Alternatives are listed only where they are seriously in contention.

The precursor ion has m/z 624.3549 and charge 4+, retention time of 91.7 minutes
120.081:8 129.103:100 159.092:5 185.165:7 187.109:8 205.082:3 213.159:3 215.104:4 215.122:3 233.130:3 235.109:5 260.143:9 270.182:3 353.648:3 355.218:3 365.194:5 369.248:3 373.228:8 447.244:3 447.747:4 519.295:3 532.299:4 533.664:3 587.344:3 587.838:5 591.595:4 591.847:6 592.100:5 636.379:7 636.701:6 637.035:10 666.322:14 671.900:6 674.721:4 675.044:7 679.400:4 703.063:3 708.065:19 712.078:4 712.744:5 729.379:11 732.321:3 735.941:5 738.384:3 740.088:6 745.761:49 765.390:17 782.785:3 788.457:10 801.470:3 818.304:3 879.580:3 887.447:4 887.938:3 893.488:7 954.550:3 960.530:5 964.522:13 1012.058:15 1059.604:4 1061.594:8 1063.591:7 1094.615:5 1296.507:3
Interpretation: MKLVDQVVRSFKVAKVFRENT [0.99]
Precursor mass error: +0.6 ppm
Intensity explained: 54%
Cleavages seen: 10 of 20
Taxon: Trichoplusia ni
Residues whose order the peaks leave open: Q6-K12, F17-T21
Ions assigned:
m/z 120.081: immonium F
m/z 185.165: int(LV-CO)
m/z 187.109: int(VD-CO)
m/z 213.159: int(LV)
m/z 215.104: int(VD)
m/z 235.109: int(SF)
m/z 260.143: b2
m/z 355.218: b3-H2O
m/z 373.228: b3
m/z 447.244: y7 2+
m/z 532.299: y9 2+
m/z 587.344: y10-H2O 2+
m/z 587.838: y10-NH3 2+
m/z 591.595: y20 4+
m/z 591.847: y20 4+ M+1
m/z 592.100: y20 4+ M+2
m/z 636.701: y16 3+
m/z 637.035: y16 3+ M+1
m/z 666.322: y5
m/z 675.044: y17 3+
m/z 708.065: y18 3+
m/z 745.761: y19 3+
m/z 765.390: y6
m/z 788.457: y20 3+
m/z 801.470: b14 2+
m/z 893.488: y7
m/z 954.550: y16 2+
m/z 964.522: y8
m/z 1012.058: y17 2+
m/z 1061.594: y18 2+
m/z 1063.591: y9

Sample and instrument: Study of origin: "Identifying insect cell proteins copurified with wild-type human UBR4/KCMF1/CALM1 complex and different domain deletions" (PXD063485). Species: Trichoplusia ni. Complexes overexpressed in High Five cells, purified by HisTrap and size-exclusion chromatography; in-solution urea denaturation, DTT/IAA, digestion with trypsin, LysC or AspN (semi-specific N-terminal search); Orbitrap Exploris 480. The sample: strain: High Five cells; material: purified recombinant human UBR4/KCMF1/CALM1 complex with copurified insect proteins; extract: HisTrap affinity and size-exclusion purification. Protease for the digest: Asp-N. The mass spectrometer used was Orbitrap Exploris 480, with HCD as the fragmentation method.